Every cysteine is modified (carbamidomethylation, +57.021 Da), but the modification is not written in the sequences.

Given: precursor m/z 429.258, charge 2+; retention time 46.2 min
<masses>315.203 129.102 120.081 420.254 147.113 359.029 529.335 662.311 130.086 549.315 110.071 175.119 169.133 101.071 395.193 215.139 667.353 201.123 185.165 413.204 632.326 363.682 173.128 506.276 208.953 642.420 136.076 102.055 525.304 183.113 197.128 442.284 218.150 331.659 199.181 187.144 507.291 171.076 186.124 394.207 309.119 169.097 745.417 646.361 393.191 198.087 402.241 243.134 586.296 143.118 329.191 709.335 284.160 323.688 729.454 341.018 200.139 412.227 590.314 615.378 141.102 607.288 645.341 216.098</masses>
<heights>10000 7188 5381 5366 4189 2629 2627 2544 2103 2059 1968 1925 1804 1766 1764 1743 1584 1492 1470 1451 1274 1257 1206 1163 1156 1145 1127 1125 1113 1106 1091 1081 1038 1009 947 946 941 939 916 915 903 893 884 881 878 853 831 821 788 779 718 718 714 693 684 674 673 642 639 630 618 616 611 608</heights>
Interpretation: QSITIPAK
How sure: secure
Modifications: none
Elemental formula: C38H68N10O12
Share of listed intensity explained: 42%
Residues whose order the peaks leave open: T4-I5
Annotated peaks: a1 at 101.071; y1-H2O at 129.102; y1-NH3 at 130.086; y1 at 147.113; b2-H2O at 198.087; y2-H2O at 200.139; y2-NH3 at 201.123; b2 at 216.098; y2 at 218.150; y3 at 315.203; b4-NH3 at 413.204; precursor-H2O++ at 420.254; b5-H2O at 525.304; y5 at 529.335; y6 at 642.420; y7 at 729.454

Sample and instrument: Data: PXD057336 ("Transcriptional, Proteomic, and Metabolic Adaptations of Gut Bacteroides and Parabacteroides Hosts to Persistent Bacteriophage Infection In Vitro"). Cleavage enzyme: trypsin. The instrument was Orbitrap Exploris 480, and the fragmentation method was HCD.